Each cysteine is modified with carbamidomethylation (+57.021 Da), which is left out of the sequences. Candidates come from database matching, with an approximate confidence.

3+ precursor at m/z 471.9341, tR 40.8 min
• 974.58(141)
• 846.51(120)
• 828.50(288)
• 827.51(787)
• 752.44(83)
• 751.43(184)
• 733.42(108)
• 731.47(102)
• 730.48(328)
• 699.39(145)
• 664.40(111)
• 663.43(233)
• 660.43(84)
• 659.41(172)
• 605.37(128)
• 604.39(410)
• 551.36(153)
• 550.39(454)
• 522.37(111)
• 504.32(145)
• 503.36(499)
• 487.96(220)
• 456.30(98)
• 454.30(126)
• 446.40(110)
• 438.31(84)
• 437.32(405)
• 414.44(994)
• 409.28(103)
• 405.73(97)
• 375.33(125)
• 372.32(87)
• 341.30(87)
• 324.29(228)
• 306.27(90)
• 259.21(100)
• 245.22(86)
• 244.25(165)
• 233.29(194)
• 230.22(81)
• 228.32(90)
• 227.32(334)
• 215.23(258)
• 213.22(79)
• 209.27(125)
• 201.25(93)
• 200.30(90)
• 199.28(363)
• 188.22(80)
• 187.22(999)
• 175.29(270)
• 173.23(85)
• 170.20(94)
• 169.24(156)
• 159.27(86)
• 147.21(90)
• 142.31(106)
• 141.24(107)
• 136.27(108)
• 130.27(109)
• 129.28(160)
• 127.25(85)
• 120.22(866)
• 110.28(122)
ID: HADILLFTGAVTR
P(correct): 99%
Theoretical neutral mass: 1412.7776 Da
Mass error: +2.0 ppm
Intensity explained: 39%
Precursor neutral mass: 1412.780 Da
Order not shown by the fragments: H1-A2, V11-T12
Matched peaks: 175.29 -> y1 +R, 375.33 -> y3 +VT, 446.40 -> y4 +A, 503.36 -> y5 +G, 604.39 -> y6 +T, 751.43 -> y7 +F, 209.27 -> b2 +HA, 324.29 -> b3 +D, 437.32 -> b4 +I, 550.39 -> b5 +L, 663.43 -> b6 +L, 405.73 -> b7++ +F, 456.30 -> b8++ +T, 259.21 -> y2-NH3, 409.28 -> a4, 522.37 -> a5, 120.22 -> imm(F), 438.31 -> b4 13C, 504.32 -> y5 13C, 551.36 -> b5 13C, 605.37 -> y6 13C, 664.40 -> b6 13C, 752.44 -> y7 13C

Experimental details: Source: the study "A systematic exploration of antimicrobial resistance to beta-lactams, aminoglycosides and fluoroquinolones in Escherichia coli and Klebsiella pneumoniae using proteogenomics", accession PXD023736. In terms of species, the sample is from Escherichia coli. The sample was digested using trypsin. The measurements used Orbitrap Fusion Lumos as the mass spectrometer and HCD for fragmentation. MS2 resolution: low (0.5 m/z tolerance).